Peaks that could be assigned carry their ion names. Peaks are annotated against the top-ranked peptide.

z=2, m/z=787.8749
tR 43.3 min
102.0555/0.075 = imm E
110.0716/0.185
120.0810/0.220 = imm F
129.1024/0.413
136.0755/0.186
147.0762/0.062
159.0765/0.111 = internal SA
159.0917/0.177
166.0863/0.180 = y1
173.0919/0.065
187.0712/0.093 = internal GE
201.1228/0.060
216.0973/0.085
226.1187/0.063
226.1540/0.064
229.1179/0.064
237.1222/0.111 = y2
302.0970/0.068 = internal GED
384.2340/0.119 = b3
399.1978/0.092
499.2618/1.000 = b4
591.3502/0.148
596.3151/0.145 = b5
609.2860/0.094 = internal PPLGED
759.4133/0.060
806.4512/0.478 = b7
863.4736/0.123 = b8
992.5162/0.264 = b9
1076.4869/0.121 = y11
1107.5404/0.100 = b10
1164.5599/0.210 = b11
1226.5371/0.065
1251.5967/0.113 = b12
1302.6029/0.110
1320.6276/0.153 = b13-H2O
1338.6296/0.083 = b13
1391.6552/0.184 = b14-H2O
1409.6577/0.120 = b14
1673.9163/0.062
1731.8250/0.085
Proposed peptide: RVQDPPLGEDGSSAF (99%)
Mods: none | Formula: C67H103N19O25 | Precursor error: -1.3 ppm | Intensity explained: 67% | From protein: Supervillin (Svil, Q8K4L3) | Stretches of unproven order: R1-Q3, P6-L7

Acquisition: Taxon: Mus musculus. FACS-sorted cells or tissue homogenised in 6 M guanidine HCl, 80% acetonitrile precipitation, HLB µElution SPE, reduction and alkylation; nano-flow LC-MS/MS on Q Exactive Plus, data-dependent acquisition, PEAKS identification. The peptides were analyzed without enzymatic digestion.